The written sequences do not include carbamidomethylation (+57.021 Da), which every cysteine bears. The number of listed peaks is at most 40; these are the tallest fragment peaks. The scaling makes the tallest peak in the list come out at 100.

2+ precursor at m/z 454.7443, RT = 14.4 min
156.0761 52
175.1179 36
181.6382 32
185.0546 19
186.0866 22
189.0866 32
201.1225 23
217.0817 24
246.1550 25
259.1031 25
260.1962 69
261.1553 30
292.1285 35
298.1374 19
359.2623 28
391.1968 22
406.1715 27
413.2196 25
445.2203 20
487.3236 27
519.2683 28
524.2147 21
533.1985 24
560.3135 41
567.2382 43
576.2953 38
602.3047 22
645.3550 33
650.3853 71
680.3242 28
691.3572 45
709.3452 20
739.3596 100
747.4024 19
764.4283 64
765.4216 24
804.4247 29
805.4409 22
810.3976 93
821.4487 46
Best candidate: SGNYQVLK (0.99)
Modifications: none
Elemental formula: C40H65N11O13
Theoretical neutral mass: 907.4763 Da
Explained intensity: 32%
Backbone bonds with an ion: 6 of 7
Source protein: Transcriptional regulatory protein RXT2 (RXT2, P38255)
Precursor neutral mass: 907.474 Da
Residues the ladder does not order: L7-K8
Explained peaks: y5 = 650.3853 | y2 = 260.1962 | y6 = 764.4283 | y7 = 821.4487 | y7-NH3 = 804.4247 | y3 = 359.2623 | int(NYQ) = 406.1715 | y4 = 487.3236 | b3 = 259.1031 | b5-NH3 = 533.1985 | int(YQV) = 391.1968 | y6-NH3 = 747.4024

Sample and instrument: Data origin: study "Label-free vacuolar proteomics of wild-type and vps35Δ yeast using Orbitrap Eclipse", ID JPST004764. Source organism: Saccharomyces cerevisiae. The sample: strain: BY4741; material: isolated vacuoles; genotype: vps35 deletion; time: stationary phase. Digested with trypsin. Instrument used: Orbitrap Eclipse. Fragmentation used: HCD.